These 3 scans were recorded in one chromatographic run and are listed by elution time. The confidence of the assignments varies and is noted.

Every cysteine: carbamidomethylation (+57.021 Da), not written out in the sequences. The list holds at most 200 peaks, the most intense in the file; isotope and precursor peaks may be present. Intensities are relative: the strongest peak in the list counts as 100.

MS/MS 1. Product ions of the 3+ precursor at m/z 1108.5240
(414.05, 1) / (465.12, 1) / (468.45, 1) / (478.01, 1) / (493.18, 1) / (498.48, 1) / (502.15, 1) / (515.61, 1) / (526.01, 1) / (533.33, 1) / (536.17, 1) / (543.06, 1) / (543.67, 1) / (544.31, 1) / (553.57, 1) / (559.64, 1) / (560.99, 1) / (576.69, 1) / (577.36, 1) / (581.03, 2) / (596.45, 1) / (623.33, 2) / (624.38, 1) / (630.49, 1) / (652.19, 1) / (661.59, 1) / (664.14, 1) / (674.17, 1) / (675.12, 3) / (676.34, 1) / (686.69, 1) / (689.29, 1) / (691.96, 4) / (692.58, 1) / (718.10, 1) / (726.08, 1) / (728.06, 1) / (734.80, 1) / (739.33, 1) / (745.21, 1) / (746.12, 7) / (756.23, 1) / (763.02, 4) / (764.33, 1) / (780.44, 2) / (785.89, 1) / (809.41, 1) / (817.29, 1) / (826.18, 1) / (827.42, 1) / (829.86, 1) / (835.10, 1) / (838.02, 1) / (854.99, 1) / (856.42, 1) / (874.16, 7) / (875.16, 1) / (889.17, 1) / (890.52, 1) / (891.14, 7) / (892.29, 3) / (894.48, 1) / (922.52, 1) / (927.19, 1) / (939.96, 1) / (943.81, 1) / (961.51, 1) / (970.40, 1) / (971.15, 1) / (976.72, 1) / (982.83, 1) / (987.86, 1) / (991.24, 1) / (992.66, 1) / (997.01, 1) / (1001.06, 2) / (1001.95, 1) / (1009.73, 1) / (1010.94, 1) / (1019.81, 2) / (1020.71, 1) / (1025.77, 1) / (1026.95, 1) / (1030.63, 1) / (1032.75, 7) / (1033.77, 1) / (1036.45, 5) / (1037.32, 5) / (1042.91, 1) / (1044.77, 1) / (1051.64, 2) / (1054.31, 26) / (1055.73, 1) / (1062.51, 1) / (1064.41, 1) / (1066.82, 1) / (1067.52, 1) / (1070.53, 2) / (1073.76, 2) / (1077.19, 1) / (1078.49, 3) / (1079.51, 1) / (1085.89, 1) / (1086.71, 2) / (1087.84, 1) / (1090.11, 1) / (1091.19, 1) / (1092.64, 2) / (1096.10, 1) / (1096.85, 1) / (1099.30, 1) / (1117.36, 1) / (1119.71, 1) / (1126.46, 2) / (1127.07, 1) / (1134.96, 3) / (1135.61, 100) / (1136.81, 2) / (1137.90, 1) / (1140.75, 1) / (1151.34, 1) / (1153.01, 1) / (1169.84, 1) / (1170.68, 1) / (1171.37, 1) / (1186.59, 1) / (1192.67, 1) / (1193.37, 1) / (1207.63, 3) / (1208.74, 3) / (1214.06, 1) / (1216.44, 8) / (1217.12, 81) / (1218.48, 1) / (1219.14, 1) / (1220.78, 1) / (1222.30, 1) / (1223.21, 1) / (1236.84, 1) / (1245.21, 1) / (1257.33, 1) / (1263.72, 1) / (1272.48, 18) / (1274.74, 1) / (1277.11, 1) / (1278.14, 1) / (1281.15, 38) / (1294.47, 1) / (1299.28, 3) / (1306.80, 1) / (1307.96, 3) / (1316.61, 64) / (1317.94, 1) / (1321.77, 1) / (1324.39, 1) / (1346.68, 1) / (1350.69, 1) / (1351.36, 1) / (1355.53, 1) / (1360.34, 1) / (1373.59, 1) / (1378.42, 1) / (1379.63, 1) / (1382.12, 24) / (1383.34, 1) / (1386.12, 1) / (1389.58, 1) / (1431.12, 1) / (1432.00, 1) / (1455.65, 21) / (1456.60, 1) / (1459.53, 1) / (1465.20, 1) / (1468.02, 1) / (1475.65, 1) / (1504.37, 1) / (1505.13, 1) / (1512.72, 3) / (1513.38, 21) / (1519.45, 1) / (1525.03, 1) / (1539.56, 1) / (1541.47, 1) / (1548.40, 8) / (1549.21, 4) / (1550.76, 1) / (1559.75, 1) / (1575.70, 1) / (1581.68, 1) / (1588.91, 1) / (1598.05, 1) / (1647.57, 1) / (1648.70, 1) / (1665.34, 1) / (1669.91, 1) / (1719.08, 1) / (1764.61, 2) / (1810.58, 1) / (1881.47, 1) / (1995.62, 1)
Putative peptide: EVVYGM[+15.9949]PYADWKAQYQQEASAEQQAAFAK
Confidence: fairly confident, 90%
Annotated peaks:
m/z 1281.15: b22++
m/z 1455.65: b12+
m/z 1272.48: b22-NH3++ or b22-H2O++
m/z 1216.44: b21++
m/z 1548.40: y27++
m/z 1032.75: y27+++
m/z 746.12: y7-NH3+
m/z 1037.32: b17++
m/z 1207.63: b21-H2O++
m/z 1456.60: b12+ isotope

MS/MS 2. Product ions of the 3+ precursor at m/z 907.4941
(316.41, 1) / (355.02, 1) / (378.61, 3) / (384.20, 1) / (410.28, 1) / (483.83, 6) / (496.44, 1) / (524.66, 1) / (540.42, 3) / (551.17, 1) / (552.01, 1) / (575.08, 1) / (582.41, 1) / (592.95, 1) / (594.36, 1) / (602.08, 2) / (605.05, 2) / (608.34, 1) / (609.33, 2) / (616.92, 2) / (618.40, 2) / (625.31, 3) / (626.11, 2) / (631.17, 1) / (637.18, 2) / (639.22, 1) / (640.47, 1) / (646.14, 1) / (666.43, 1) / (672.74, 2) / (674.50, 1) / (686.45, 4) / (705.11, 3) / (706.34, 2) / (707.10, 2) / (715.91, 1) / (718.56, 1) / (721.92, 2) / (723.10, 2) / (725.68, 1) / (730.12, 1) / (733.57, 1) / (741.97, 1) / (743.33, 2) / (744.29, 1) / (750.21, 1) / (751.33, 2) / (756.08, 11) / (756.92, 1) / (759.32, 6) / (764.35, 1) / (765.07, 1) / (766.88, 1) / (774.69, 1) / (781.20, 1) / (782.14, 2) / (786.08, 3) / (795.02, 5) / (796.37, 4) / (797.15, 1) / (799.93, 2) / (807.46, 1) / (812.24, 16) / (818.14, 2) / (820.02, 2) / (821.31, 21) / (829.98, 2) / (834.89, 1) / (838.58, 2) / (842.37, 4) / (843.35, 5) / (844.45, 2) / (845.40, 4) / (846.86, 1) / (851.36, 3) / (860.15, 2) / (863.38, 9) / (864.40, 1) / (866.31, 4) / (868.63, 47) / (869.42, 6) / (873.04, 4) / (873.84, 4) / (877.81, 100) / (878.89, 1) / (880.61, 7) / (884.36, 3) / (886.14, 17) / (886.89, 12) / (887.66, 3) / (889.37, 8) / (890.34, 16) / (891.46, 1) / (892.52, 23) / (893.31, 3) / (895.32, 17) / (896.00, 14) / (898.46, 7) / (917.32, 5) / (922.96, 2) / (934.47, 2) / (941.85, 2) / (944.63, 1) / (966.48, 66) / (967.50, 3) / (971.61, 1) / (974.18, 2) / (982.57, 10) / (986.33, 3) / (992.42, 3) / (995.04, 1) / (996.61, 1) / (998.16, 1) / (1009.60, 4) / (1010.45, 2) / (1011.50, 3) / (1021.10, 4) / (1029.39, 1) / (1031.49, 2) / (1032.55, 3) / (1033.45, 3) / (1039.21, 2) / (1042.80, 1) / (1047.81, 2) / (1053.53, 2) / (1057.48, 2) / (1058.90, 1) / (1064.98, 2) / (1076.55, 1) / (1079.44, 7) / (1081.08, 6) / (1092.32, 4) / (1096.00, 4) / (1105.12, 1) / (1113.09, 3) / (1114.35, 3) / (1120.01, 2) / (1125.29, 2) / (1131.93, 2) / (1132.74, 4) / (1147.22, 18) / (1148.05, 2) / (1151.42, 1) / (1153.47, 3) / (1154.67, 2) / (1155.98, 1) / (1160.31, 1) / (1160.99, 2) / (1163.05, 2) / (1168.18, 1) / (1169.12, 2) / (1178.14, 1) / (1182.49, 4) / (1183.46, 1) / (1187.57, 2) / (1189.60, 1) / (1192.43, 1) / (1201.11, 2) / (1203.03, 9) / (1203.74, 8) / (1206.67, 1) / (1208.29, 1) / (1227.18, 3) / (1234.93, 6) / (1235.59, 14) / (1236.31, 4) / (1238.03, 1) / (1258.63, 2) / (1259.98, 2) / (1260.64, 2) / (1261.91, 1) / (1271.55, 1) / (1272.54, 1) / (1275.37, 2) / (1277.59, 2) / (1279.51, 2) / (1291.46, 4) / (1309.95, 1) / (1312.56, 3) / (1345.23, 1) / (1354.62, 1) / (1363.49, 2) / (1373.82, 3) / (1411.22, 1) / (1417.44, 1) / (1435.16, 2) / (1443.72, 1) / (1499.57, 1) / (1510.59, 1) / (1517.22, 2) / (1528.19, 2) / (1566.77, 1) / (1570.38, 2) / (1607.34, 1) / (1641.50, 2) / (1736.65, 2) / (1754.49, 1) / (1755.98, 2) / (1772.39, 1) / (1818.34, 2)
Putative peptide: LGIDGGVIQIMLIETSTQYLIDTAR
Confidence: fairly confident, 90%
Annotated peaks:
m/z 877.81: y15++
m/z 966.48: b10+
m/z 821.31: b16++
m/z 812.24: b16-H2O++ or y14++
m/z 756.08: y13++
m/z 851.36: y7+
m/z 967.50: b10+ isotope
m/z 934.47: y16++

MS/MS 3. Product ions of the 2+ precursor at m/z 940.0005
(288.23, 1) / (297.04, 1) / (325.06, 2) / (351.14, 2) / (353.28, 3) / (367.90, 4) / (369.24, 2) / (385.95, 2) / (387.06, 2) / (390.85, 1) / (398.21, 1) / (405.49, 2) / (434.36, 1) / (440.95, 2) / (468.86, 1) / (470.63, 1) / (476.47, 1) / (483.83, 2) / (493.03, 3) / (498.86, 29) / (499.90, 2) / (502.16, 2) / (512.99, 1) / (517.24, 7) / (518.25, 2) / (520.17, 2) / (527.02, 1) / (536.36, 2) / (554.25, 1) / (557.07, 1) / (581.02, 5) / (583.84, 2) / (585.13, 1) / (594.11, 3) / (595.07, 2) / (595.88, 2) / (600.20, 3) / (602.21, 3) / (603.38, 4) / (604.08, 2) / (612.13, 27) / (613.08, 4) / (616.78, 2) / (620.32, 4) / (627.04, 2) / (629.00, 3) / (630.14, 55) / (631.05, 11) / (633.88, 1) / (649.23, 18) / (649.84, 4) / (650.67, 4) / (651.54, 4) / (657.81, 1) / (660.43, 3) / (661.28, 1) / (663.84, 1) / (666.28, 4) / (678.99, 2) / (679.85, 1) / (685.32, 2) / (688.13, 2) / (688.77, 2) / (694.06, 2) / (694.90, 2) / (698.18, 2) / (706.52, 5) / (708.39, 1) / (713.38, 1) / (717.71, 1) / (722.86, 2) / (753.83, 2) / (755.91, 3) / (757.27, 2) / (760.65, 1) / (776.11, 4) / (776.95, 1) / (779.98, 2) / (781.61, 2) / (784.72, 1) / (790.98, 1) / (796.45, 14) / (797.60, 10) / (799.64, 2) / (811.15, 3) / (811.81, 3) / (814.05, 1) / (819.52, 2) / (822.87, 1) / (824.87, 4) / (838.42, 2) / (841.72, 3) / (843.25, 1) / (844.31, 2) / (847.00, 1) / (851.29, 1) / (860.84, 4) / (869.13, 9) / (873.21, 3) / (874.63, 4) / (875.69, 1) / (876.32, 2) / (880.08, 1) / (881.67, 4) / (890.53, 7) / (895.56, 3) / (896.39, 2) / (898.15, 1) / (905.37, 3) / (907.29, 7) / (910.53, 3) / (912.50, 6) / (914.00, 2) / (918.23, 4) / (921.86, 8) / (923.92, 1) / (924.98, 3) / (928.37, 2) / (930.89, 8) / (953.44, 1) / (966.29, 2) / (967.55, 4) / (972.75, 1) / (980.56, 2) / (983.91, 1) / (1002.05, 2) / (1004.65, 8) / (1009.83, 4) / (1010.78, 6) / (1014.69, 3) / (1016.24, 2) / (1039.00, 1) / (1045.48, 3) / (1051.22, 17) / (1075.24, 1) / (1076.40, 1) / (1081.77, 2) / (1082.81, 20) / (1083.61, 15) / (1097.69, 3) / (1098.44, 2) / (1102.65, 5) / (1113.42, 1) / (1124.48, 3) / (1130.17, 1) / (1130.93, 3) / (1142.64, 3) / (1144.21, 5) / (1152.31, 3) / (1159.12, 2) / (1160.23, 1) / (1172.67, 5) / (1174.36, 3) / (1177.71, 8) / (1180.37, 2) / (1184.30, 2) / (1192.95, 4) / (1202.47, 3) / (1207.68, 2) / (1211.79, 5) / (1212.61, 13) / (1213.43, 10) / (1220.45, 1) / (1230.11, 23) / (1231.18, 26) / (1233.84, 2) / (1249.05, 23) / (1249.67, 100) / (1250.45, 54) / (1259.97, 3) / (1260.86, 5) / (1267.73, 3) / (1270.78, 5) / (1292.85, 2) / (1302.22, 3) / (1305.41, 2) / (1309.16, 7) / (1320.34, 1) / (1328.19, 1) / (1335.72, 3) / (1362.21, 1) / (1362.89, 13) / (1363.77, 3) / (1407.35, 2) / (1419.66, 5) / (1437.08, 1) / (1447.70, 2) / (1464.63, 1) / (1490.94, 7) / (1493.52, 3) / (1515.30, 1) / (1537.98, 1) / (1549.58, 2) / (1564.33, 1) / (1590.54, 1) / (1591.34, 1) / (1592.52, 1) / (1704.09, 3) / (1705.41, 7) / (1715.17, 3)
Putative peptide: unassigned

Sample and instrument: Protease used: trypsin. Which instrument and fragmentation? LTQ Orbitrap and CID. MS2 resolution: low (0.5 m/z tolerance).